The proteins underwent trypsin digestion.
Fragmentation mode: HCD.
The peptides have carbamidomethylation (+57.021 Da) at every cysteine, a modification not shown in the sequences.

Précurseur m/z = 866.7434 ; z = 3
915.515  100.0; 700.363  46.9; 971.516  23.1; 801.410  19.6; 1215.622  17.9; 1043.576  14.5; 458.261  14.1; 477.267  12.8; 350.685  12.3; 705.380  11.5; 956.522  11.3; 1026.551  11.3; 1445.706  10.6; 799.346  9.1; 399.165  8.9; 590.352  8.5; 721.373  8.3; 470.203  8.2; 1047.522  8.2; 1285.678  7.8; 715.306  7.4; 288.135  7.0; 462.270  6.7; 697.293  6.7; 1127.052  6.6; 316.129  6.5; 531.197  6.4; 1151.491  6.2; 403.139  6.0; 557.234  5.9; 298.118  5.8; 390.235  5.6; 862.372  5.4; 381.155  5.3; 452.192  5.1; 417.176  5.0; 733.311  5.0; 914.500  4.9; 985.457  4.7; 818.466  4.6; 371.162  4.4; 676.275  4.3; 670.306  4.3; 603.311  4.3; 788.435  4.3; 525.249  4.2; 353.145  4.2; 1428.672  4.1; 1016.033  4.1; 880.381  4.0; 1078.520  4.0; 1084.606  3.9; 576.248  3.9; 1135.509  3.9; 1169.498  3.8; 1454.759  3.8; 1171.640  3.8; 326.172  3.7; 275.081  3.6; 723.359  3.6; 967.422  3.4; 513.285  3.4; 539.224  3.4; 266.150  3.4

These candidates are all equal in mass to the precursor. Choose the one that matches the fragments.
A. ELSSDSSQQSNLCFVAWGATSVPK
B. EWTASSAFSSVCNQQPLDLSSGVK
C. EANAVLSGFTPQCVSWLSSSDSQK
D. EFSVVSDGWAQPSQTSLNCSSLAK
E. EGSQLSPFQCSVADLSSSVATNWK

EWTASSAFSSVCNQQPLDLSSGVK, option B. Count the b and y ions that match: 0 for A, 17 for B, 1 for C, 0 for D and 0 for E.

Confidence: 0.99
Peak identities:
* 275.08 = internal CN
* 288.14 = a2
* 298.12 = b2-H2O
* 316.13 = b2
* 326.17 = internal PLD
* 390.24 = y4
* 399.17 = b3-H2O
* 403.14 = internal CNQ
* 417.18 = b3
* 458.26 = y9 2+
* 470.20 = b4-H2O
* 477.27 = y5
* 513.29 = y10-H2O 2+
* 531.20 = internal CNQQ
* 557.23 = b5-H2O
* 590.35 = y6
* 705.38 = y7
* 715.31 = b7-H2O
* 723.36 = y13 2+
* 733.31 = b7
* 818.47 = y8
* 862.37 = b8-H2O
* 880.38 = b8
* 915.52 = y9
* 967.42 = b9
* 1026.55 = y10-NH3
* 1043.58 = y10
* 1135.51 = b11-H2O
* 1171.64 = y11
* 1285.68 = y12
* 1428.67 = y13-NH3
* 1445.71 = y13